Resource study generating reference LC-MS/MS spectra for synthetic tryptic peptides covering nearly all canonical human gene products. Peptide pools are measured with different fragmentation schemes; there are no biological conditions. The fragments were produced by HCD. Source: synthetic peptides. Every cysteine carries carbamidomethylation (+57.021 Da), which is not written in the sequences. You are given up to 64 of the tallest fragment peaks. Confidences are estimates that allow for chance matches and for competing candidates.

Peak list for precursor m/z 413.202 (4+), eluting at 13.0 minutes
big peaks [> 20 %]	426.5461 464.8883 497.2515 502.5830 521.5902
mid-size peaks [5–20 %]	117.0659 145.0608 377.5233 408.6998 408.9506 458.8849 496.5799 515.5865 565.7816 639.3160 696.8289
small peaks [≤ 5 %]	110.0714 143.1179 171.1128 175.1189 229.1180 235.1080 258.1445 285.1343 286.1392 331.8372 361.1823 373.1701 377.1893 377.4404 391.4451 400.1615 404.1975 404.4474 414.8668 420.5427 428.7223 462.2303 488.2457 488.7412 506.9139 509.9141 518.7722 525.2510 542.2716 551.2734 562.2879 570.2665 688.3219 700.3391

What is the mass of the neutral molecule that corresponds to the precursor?
In daltons, 1648.779, from (m/z − 1.00728) × 4.

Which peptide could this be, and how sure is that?
SGLDFHHRTHTGER [confident, 99%]

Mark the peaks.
{"175.12": "y1", "361.18": "y3", "462.23": "y4", "700.34": "y6", "428.72": "y7^2+", "497.25": "y8^2+", "331.84": "y8^3+", "565.78": "y9^2+", "377.52": "y9^3+", "639.32": "y10^2+", "426.55": "y10^3+", "696.83": "y11^2+", "464.89": "y11^3+", "502.58": "y12^3+", "377.19": "y12^4+", "521.59": "y13^3+", "391.45": "y13^4+", "145.06": "b2", "258.14": "b3", "373.17": "b4", "488.25": "y8-H2O^2+", "488.74": "y8-NH3^2+", "688.32": "y11-NH3^2+", "117.07": "a2", "408.70": "parent-H2O^4+", "143.12": "int GL-CO", "171.11": "int GL", "229.12": "int LD", "285.13": "int FH", "286.14": "int GLD", "400.16": "int DFH", "110.07": "H immonium", "377.44": "y12^4+ M+1", "408.95": "parent-H2O^4+ M+1"}